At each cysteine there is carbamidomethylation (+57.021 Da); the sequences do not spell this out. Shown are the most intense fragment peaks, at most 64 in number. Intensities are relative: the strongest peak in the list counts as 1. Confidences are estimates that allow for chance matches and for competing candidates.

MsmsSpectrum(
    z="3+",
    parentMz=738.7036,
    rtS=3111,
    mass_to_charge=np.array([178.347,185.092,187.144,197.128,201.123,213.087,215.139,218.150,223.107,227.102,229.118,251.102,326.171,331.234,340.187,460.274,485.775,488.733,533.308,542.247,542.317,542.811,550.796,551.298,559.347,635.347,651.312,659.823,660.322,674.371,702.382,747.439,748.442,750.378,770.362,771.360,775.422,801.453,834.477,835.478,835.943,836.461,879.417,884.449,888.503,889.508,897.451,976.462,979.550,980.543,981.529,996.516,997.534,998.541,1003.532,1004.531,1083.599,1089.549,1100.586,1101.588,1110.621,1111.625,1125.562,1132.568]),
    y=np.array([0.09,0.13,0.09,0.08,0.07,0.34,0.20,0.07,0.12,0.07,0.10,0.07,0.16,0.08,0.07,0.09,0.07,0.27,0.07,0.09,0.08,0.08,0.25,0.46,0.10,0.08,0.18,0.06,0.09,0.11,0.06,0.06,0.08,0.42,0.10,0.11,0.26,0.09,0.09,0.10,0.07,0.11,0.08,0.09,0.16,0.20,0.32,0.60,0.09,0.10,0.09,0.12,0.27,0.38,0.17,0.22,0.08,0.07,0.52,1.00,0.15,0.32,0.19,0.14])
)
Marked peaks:
y6: 635.347
y8 +ED: 879.417
y9 +P: 976.462
y9^2: 488.733
y10 +L: 1089.549
b6: 651.312
b7 +V: 750.378
b8 +F: 897.451
b9 +V: 996.516
b10 +E: 1125.562
internal ELP: 340.187
Top hit: DHLGEVVFVELPEDNTSVSK
Probability correct: 90%
Formula: C97H152N24O35
Calculated mass: 2213.0852 Da
Explained intensity: 22%
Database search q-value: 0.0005
Neutral mass: 2213.089 Da

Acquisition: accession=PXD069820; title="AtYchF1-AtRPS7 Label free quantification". Taxon: Arabidopsis thaliana. The sample was digested using trypsin. Instrument: Orbitrap Fusion Lumos (fragmentation by HCD).